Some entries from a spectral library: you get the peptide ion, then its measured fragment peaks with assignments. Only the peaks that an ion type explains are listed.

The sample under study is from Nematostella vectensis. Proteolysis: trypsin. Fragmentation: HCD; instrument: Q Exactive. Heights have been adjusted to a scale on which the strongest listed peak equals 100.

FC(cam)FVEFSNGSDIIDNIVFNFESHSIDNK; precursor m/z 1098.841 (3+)
247.143 <11> int. FV; 261.156 <41> y2; 280.111 <18> a2; 308.106 <100> b2
376.185 <31> y3; 407.174 <19> int. C(cam)FV; 455.174 <68> b3; 526.246 <11> a4
536.218 <15> int. C(cam)FVE; 554.242 <15> b4; 576.298 <19> y5; 683.285 <12> b5
713.356 <14> y6; 800.391 <23> y7; 929.426 <10> y8; 1076.493 <12> y9
1077.499 <13> y9 isotope; 1132.548 <11> y20²⁺; 1190.545 <27> y10; 1233.094 <18> y22²⁺
1298.096 <13> y23-NH3²⁺; 1306.620 <18> y23²⁺; 1337.617 <43> y11; 1362.628 <12> y24-NH3²⁺
1371.145 <12> y24²⁺; 1436.686 <26> y12; 1437.686 <33> y12 isotope; 1778.839 <19> y15
1891.923 <12> y16
Certainty: 99%

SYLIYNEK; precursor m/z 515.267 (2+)
84.081 <6> K-NH3 immonium; 86.097 <58> L/I immonium; 87.056 <5> N immonium; 129.102 <13> y1-H2O
130.086 <3> y1-NH3; 136.076 <18> Y immonium; 147.113 <6> y1; 199.180 <8> int. LI-CO
223.108 <100> a2; 227.174 <5> int. LI; 244.092 <4> int. NE; 251.103 <33> b2
258.144 <3> y2-H2O; 276.155 <5> y2; 278.114 <4> int. YN; 364.188 <5> b3
373.171 <4> y3-NH3; 390.197 <10> y3; 407.155 <3> int. YNE; 536.238 <3> y4-NH3
553.262 <23> y4; 666.346 <19> y5; 779.430 <19> y6
Certainty: 99%